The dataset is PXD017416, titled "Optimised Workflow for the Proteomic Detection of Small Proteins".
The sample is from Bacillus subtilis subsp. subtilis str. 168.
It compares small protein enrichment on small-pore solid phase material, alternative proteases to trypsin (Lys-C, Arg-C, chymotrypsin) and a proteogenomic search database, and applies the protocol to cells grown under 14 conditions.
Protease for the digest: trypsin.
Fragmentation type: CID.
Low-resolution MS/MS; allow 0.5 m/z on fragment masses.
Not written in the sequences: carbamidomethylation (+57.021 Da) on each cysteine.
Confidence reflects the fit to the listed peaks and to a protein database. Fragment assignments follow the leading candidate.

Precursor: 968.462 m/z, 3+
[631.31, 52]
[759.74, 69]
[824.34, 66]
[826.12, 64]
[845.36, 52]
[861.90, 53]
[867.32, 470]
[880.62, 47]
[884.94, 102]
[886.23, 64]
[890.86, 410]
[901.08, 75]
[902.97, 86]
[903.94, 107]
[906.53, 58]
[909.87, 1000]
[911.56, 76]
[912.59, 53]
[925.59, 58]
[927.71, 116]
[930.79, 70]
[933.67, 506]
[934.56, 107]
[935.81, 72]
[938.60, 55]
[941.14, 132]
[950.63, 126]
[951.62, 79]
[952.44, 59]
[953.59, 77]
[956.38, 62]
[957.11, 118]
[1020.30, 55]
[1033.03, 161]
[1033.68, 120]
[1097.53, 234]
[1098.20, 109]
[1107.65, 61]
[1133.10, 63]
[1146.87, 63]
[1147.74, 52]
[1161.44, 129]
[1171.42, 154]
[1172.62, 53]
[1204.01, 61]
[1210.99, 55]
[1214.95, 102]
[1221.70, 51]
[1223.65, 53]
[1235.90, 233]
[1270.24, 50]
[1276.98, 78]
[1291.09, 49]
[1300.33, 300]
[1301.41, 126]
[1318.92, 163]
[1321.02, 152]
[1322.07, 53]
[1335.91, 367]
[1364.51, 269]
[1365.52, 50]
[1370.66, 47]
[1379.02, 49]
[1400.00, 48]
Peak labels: 1318.92 is y24 2+; 826.12 is b14 2+; 941.14 is b16 2+ +TE; 1033.03 is b18 2+ +AL; 1097.53 is b19 2+ +E; 1171.42 is b20 2+ +F; 1235.90 is b21 2+ +E; 1300.33 is b22 2+ +E; 867.32 is b22 3+; 1335.91 is b23 2+ +A; 890.86 is b23 3+; 1364.51 is b24 2+ +G; 909.87 is b24 3+; 933.67 is b25 3+ +A
Rank 1: [Delta:H(2)C(2)]-IQDAVLNEYHRLGDTEALEFEEAGAS
Confidence: 75%
Neutral mass: 2902.364 Da